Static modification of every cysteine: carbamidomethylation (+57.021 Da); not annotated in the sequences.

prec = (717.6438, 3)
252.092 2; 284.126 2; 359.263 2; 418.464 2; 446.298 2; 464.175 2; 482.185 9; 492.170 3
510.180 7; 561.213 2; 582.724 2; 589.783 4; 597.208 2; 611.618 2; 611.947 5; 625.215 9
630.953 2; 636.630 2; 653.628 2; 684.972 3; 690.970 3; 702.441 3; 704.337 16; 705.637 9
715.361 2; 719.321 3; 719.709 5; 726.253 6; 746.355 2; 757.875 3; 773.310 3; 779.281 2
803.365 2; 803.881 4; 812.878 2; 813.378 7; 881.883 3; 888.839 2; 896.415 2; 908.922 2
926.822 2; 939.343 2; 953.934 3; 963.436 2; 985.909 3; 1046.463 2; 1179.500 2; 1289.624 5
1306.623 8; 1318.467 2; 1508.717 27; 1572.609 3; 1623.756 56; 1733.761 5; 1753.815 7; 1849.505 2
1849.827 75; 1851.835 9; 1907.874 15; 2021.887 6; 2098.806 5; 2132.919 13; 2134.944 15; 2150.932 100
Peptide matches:
1) EN[Deamidated]GPEDTTQDDDMKQSIVK (confidence 0.98)
PTMs: deamidation on N2
Chemical formula: C86H139N23O39S
Share of listed intensity explained: 66%
Backbone bonds with an ion: 12 of 18
Observed mass: 2149.910 Da
Residues whose order the peaks leave open: P4-E5, K14-Q15, I17-K19
Marked peaks:
2150.932  parent
1849.827  y16
1623.756  y14
1508.717  y13
704.337  y12++
625.215  b6-H2O
1306.623  y11
510.180  b5-H2O
2021.887  y18
726.253  b7-H2O
1289.624  y11-NH3
589.783  y10++
803.881  y14-NH3++
953.934  y17++
702.441  y6
359.263  y3
1318.467  b12
446.298  y4
746.355  y13-NH3++
803.365  y14-H2O++

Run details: The enzyme used for digestion was trypsin. The spectra were recorded on timsTOF Pro.